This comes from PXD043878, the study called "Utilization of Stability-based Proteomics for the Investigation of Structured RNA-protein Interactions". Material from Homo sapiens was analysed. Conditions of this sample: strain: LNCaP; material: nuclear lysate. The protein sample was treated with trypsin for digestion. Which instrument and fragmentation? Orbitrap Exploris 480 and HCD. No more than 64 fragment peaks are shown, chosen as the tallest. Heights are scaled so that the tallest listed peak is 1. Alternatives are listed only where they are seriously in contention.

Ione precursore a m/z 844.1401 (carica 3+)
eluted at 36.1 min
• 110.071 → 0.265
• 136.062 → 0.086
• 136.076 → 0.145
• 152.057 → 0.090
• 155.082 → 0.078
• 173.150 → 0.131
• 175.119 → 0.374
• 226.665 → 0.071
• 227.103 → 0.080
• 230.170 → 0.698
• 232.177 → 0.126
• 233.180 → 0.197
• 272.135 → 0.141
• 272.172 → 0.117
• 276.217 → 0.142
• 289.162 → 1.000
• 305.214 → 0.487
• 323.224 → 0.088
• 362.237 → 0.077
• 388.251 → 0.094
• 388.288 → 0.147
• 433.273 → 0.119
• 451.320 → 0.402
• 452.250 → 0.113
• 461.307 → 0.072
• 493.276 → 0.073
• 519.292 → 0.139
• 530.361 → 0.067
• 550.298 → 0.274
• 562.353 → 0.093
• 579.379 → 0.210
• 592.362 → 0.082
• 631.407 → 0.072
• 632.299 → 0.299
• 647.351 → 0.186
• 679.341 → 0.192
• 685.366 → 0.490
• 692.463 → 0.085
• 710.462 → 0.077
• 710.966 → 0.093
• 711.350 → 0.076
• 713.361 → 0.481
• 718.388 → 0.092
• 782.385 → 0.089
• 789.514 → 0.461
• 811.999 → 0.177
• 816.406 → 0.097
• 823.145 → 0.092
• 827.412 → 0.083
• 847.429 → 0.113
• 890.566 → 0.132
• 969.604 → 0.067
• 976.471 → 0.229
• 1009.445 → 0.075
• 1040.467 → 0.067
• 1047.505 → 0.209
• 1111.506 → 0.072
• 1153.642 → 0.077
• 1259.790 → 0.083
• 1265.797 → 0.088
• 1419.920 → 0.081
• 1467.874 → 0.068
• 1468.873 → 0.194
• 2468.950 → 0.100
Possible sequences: {"[TMTpro]-M[Oxidation]MQAEEAPK[TMTpro]TPLQK[TMTpro]": "95%"}
Molecular formula: C92[13C]21H191N21[15N]6O32S2
Precursor mass error: -5.2 ppm
Share of listed intensity explained: 32%
Cleavages seen: 10 of 13
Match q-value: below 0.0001
Source protein: Calcium-transporting ATPase type 2C member 1 (ATP2C1, P98194)
Residues: 247-260
Taxon: Homo sapiens
Order not shown by the fragments: M2-Q3, P8-K9
Fragment assignments: y1 = 451.32, y2 = 579.38, y3 = 692.46, y4 = 789.51, y5 = 890.57, y7 = 1419.92, y7 2+ = 710.46, b1 = 452.25, b3 = 711.35, b4 = 782.39, b6 = 1040.47, b7 = 1111.51, y2-NH3 = 562.35, b2-CH4SO = 519.29, b3-CH4SO = 647.35, b4-CH4SO = 718.39, b5-CH4SO = 847.43, b6-CH4SO = 976.47, b7-CH4SO = 1047.51, whole tag = 305.21, y7 2+ iso1 = 710.97